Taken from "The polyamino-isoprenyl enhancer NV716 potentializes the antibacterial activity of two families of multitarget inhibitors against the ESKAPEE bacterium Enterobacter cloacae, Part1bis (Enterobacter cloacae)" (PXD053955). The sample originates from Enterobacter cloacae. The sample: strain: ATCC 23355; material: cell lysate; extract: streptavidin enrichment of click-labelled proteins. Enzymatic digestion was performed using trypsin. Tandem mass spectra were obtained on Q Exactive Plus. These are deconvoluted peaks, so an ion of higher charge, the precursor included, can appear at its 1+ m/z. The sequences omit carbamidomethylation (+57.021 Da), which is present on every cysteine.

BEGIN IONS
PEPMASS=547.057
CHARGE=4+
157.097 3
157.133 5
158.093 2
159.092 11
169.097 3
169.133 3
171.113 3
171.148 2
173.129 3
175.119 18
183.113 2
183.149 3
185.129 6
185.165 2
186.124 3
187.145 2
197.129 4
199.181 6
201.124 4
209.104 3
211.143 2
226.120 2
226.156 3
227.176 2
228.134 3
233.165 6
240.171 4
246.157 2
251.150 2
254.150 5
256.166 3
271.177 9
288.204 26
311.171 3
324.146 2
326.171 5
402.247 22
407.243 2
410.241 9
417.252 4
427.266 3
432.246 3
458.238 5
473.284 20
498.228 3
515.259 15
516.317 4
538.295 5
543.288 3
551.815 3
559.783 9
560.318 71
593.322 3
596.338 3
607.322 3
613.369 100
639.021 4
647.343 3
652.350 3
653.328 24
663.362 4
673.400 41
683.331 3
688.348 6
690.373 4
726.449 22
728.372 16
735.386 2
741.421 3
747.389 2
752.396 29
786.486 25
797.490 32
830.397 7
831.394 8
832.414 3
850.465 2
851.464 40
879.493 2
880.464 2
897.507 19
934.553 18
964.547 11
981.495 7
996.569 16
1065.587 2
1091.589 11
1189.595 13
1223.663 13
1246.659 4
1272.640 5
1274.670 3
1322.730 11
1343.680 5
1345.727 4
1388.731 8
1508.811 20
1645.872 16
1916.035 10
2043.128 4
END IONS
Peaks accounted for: 175.119 (y1); 288.204 (y2); 417.252 (y3); 516.317 (y4); 613.369 (y5); 726.449 (y6); 797.490 (y7); 934.553 (y8); 1065.587 (y9); 1223.663 (y11); 1322.730 (y12); 1508.811 (y13); 1645.872 (y14); 639.021 (y17^3+); 271.177 (b2); 427.266 (b4); 432.246 (b7^2+); 1388.731 (b12); 158.093 (y1-NH3); 596.338 (y5-NH3); 254.150 (b2-NH3); 311.171 (b3-NH3); 410.241 (b4-NH3); 551.815 (b10-H2O^2+); 326.171 (internal PVE); 407.243 (internal GVIH); 159.092 (imm(W))
Interpretation: VK(carb)GVIHWVSAMHALPVEIR
Confidence: likely
Alternative assignments: (carb)-VKGVIHWVSAMHALPVEIR [long shot]
Protein: Glutamine--tRNA ligase (glnS, A0A7H8UJB4)
Protein positions: 453-471